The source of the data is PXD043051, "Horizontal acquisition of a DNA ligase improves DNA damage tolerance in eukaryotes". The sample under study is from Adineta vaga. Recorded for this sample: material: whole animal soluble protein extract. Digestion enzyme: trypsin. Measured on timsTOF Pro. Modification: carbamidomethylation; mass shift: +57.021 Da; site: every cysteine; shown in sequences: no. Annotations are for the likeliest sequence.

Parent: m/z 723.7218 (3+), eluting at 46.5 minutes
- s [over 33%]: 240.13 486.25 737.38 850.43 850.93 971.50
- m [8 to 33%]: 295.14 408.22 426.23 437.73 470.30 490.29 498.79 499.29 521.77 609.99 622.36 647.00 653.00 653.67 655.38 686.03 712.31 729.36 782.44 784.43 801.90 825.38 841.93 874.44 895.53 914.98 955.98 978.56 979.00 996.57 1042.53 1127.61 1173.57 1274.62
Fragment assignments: 622.36 = y5; 737.38 = y6; 874.44 = y7; 437.73 = y7²⁺; 971.50 = y8; 486.25 = y8²⁺; 1042.53 = y9; 521.77 = y9²⁺; 1173.57 = y10; 1274.62 = y11; 801.90 = y14²⁺; 850.43 = y15²⁺; 609.99 = y16³⁺; 979.00 = y17²⁺; 653.00 = y17³⁺; 686.03 = y18³⁺; 470.30 = b4; 782.44 = b7; 895.53 = b8; 996.57 = b9; 498.79 = b9²⁺; 1127.61 = b10; 729.36 = y13-NH3²⁺; 841.93 = y15-NH3²⁺; 978.56 = b9-H2O; 426.23 = int PQSI; 712.31 = int PHDFTN; 499.29 = b9²⁺+i; 850.93 = y15²⁺+i
Ranking:
1. LVEKPQSITMAPHDFTNIK | high, 99%
Molecular formula: C97H157N25O29S
Calculated monoisotopic mass: 2168.1300 Da
Precursor error: +6.3 ppm
Explained intensity: 81%
Cleavages seen: 13 of 18
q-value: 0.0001
Measured neutral mass: 2168.144 Da
Stretches of unproven order: Q6-S7, F15-K19